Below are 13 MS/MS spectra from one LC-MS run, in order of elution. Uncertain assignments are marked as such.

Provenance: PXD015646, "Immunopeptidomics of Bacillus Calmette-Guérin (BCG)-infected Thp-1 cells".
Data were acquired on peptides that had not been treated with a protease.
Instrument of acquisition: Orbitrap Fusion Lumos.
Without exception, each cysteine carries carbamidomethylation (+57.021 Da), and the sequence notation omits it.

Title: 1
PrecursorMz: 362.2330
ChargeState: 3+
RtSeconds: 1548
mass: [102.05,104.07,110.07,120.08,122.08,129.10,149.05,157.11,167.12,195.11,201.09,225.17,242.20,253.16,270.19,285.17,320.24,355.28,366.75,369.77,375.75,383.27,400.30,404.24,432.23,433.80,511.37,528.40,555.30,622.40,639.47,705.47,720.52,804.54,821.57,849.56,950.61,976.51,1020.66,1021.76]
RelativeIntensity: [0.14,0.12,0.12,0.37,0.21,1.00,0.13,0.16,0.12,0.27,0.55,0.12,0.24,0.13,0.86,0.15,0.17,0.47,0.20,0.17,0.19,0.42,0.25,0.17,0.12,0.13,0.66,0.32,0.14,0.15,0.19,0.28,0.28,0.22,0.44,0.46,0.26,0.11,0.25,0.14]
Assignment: RLIKKVQEA
Posterior probability: 99%
Matched peaks: 102.05: Imm-E, 201.09: y2-H2O, 242.20: a2, 253.16: b2-NH3, 270.19: b2, 320.24: b5++, 355.28: a3, 369.77: b6++, 383.27: b3, 433.80: b7++, 511.37: b4, 639.47: b5, 720.52: b6-H2O, 849.56: b7-NH3

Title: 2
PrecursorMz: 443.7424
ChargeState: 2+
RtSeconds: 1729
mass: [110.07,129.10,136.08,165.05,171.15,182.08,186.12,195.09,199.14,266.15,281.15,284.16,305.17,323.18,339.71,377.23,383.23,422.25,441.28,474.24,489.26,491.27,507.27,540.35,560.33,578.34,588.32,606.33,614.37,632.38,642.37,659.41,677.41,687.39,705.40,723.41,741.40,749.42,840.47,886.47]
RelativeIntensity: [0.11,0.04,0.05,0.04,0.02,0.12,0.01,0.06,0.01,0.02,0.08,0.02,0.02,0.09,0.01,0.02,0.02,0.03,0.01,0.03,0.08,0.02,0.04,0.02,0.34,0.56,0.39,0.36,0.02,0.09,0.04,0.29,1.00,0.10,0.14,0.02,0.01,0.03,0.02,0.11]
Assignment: HGKPSVVY
Posterior probability: 99%
Matched peaks: 110.07: Imm-H, 136.08: Imm-Y, 182.08: y1, 195.09: b2, 266.15: internal-PSV-H2O, 281.15: y2, 284.16: internal-PSV, 305.17: b3-H2O, 323.18: b3, 383.23: internal-PSVV, 489.26: b5-H2O, 507.27: b5, 578.34: a6, 588.32: b6-H2O, 606.33: b6, 677.41: a7, 687.39: b7-H2O, 705.40: b7, 749.42: y7, 886.47: parent

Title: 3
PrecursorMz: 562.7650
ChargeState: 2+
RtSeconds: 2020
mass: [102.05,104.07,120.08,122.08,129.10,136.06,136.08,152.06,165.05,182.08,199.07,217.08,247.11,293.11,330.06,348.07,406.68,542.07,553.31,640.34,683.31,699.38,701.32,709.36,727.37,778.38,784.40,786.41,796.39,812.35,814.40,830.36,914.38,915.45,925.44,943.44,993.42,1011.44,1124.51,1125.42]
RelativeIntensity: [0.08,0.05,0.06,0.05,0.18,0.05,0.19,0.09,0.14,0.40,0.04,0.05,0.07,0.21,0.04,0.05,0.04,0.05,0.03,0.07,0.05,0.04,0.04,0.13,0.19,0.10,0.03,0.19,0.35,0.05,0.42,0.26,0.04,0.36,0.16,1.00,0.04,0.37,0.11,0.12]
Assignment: LPREGSSSEY
Posterior probability: 99%
Matched peaks: 102.05: Imm-E, 136.08: Imm-Y, 182.08: y1, 199.07: internal-SE-H2O, 217.08: internal-SE, 293.11: y2-H2O, 553.31: b5, 640.34: b6, 699.38: a7, 709.36: b7-H2O, 727.37: b7, 786.41: a8, 796.39: b8-H2O, 814.40: b8, 914.38: y8, 915.45: a9, 925.44: b9-H2O, 943.44: b9, 993.42: y9-H2O, 1011.44: y9, 1124.51: parent

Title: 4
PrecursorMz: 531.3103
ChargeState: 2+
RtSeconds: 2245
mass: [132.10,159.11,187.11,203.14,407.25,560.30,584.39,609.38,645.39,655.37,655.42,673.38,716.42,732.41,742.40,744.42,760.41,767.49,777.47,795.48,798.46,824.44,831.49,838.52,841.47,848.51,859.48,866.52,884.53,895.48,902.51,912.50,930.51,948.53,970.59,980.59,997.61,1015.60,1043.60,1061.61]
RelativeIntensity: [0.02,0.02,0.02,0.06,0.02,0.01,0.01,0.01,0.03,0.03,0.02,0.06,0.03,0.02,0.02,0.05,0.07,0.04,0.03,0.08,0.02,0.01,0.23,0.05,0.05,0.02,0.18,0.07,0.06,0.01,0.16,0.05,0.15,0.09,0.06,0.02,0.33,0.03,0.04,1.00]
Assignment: M(ox)QRKLSVAI
Posterior probability: 50%
Alternative assignments: M(ox)QRKLSVAL [50%]
The I/L forms fit the peaks equally well.
Matched peaks under the best match: 132.10: y1, 203.14: y2, 560.30: b4, 609.38: b5-CH4SO, 645.39: a5, 655.37: b5-H2O, 673.38: b5, 732.41: a6, 742.40: b6-H2O, 760.41: b6, 795.48: b7-CH4SO, 831.49: a7, 841.47: b7-H2O, 859.48: b7, 866.52: b8-CH4SO, 912.50: b8-H2O, 930.51: b8, 1061.61: parent

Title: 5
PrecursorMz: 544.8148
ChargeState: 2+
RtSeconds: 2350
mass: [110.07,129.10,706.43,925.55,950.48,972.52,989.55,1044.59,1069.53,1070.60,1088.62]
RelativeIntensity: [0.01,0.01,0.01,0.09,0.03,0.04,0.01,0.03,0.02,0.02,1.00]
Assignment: VPRIRTPSY
Posterior probability: 60%
Matched peaks: 706.43: b6-NH3, 972.52: y8-NH3, 989.55: y8, 1088.62: parent

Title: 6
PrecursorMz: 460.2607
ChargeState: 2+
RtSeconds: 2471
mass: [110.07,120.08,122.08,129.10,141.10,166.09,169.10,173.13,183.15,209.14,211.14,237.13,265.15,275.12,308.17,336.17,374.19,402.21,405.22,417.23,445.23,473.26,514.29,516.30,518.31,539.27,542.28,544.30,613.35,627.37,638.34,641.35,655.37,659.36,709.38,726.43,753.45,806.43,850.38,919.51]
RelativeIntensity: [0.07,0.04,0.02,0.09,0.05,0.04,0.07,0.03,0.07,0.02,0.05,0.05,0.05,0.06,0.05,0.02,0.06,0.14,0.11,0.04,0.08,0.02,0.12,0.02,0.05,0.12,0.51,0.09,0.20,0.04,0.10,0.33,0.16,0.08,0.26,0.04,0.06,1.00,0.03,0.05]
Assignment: LPAVHHVF
Posterior probability: 99%
Matched peaks: 110.07: Imm-H, 120.08: Imm-F, 141.10: internal-PA-CO, 166.09: y1, 169.10: internal-PA, 183.15: a2, 209.14: internal-VH-CO, 211.14: b2, 237.13: internal-VH, 265.15: y2, 275.12: internal-HH, 308.17: internal-AVH, 374.19: internal-VHH, 402.21: y3, 405.22: internal-PAVH, 445.23: internal-AVHH, 518.31: b5, 539.27: y4, 542.28: internal-PAVHH, 627.37: a6, 638.34: y5, 641.35: internal-PAVHHV, 655.37: b6, 709.38: y6, 806.43: y7, 919.51: parent

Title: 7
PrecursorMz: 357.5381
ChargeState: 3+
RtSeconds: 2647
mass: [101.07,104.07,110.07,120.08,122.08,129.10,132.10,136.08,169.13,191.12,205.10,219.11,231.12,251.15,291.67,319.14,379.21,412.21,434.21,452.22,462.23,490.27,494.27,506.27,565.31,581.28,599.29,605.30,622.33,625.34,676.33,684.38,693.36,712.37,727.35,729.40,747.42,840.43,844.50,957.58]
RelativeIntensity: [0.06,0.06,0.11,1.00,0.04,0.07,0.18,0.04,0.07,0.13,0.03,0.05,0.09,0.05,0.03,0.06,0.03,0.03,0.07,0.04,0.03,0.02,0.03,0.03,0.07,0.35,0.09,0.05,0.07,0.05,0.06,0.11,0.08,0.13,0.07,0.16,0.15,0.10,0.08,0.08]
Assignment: FADKHIQVL
Posterior probability: 99%
Matched peaks: 101.07: Imm-Q, 110.07: Imm-H, 120.08: Imm-F, 132.10: y1, 191.12: a2, 219.11: b2, 251.15: internal-HI, 379.21: internal-HIQ, 412.21: b7-NH3++, 452.22: internal-ADKH, 462.23: b4, 494.27: internal-DKHI, 581.28: b5-H2O, 599.29: b5, 684.38: a6, 712.37: b6, 840.43: b7

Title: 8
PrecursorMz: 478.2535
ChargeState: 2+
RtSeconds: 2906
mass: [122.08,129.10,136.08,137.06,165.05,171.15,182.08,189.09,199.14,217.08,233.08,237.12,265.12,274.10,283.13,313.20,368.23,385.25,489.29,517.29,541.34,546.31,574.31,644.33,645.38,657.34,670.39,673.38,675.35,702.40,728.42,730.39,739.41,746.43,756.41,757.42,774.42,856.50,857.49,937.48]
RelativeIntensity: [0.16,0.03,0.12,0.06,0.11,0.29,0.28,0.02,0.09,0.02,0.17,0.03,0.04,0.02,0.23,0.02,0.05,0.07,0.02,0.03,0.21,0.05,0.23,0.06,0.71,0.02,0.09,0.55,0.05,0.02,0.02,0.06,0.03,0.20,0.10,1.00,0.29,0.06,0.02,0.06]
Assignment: VGRGFGVTY
Posterior probability: 99%
Matched peaks: 129.10: a2, 136.08: Imm-Y, 182.08: y1, 265.12: y2-H2O, 283.13: y2, 313.20: b3, 489.29: a5, 517.29: b5, 546.31: a6, 574.31: b6, 645.38: a7, 673.38: b7, 746.43: a8, 756.41: b8-H2O, 774.42: b8

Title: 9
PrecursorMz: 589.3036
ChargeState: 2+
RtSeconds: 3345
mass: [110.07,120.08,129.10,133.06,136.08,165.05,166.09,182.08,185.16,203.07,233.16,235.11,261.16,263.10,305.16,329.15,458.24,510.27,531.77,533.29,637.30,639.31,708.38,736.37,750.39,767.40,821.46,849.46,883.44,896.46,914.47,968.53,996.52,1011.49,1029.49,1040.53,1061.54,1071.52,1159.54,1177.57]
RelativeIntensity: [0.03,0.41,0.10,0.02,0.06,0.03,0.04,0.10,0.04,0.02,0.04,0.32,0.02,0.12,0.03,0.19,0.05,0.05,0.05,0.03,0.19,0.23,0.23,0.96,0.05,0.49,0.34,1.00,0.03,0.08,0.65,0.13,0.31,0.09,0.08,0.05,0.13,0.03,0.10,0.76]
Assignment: HDREVVIFY
Posterior probability: 99%
Matched peaks: 110.07: Imm-H, 120.08: Imm-F, 136.08: Imm-Y, 182.08: y1, 233.16: internal-IF-CO, 261.16: internal-IF, 329.15: y2, 637.30: b5, 708.38: a6, 736.37: b6, 821.46: a7, 849.46: b7, 968.53: a8, 996.52: b8, 1040.53: y8
Probable second peptide in the scan: DFFKERTSF (2+, m/z 588.79): 166.09: y1, 263.10: b2, 510.27: y4, 639.31: y5, 767.40: y6, 914.47: y7, 1011.49: b8, 1061.54: y8

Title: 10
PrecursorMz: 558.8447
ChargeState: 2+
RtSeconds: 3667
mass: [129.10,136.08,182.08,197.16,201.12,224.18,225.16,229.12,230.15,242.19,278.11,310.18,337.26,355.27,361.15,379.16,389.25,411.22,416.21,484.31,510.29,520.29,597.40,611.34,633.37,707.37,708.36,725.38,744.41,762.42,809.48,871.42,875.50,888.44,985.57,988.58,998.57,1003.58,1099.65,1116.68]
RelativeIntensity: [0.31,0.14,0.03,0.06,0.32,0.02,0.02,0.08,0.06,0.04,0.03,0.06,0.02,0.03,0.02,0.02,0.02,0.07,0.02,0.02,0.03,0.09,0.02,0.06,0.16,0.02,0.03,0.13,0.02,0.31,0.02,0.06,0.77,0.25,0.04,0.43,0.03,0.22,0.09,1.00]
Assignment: KLLEIMTRI
Posterior probability: 99%
Matched peaks: 224.18: b2-H2O, 225.16: b2-NH3, 242.19: b2, 337.26: b3-H2O, 355.27: b3, 389.25: y3, 484.31: b4, 520.29: y4, 597.40: b5, 633.37: y5, 744.41: y6-H2O, 762.42: y6, 875.50: y7, 988.58: y8, 1116.68: parent
Probable second peptide in the scan: DLYNTVTKY (2+, m/z 558.78): 182.08: y1, 229.12: b2, 310.18: y2, 411.22: y3, 510.29: y4, 611.34: y5, 725.38: y6, 888.44: y7

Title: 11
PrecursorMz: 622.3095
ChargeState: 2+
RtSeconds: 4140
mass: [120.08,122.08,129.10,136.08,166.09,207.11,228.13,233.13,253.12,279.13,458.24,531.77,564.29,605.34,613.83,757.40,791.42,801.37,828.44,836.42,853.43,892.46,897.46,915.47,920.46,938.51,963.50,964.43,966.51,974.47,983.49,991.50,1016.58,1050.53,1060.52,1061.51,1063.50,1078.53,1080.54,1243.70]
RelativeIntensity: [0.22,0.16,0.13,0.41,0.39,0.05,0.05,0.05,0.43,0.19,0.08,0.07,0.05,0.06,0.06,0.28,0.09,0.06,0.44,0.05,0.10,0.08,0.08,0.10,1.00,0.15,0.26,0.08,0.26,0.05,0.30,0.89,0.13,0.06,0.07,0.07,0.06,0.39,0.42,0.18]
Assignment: YPFRLNEASF
Posterior probability: 99%
Matched peaks: 120.08: Imm-F, 136.08: Imm-Y, 166.09: y1, 228.13: internal-LN, 233.13: a2, 253.12: y2, 531.77: y9-H2O++, 564.29: b4, 757.40: internal-PFRLNE, 791.42: b6, 836.42: y7, 892.46: a7, 920.46: b7, 963.50: a8, 974.47: b8-NH3, 983.49: y8, 991.50: b8, 1050.53: a9, 1060.52: b9-H2O, 1061.51: b9-NH3, 1078.53: b9, 1080.54: y9

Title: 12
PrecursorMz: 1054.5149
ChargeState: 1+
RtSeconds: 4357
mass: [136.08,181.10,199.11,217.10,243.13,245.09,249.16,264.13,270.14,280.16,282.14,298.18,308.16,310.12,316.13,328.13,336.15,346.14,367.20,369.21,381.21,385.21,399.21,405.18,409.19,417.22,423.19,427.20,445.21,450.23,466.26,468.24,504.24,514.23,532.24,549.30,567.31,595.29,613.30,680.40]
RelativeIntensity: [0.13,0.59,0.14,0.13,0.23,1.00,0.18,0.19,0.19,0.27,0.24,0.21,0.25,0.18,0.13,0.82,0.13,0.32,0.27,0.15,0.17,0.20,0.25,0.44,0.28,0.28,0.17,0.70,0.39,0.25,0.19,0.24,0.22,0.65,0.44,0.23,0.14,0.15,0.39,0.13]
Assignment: M(ox)PTVSVLEY
Posterior probability: 98%
Matched peaks: 136.08: Imm-Y, 181.10: b2-CH4SO, 217.10: a2, 245.09: b2, 280.16: internal-PTV-H2O, 282.14: b3-CH4SO, 298.18: internal-PTV, 346.14: b3, 381.21: b4-CH4SO, 385.21: internal-PTVS, 417.22: a4, 427.20: b4-H2O, 445.21: b4, 468.24: b5-CH4SO, 514.23: b5-H2O, 532.24: b5, 567.31: b6-CH4SO, 613.30: b6-H2O, 680.40: b7-CH4SO

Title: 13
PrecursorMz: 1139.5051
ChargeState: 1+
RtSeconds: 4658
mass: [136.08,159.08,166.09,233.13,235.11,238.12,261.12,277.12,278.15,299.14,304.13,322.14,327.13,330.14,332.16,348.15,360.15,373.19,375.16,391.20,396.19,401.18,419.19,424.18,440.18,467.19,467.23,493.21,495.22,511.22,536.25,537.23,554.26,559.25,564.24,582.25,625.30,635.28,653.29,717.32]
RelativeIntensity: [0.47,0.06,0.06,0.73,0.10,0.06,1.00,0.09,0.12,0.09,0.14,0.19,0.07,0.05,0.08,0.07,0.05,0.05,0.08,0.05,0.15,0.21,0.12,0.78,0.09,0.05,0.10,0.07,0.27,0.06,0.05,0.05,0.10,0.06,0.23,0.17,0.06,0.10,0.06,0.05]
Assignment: SAYPYYASAF
Posterior probability: 95%
Matched peaks: 136.08: Imm-Y, 159.08: b2, 166.09: y1, 322.14: b3, 332.16: internal-AYP, 391.20: a4, 419.19: b4, 424.18: internal-YPY, 495.22: internal-AYPY, 554.26: a5, 564.24: b5-H2O, 582.25: b5, 653.29: internal-PYYASA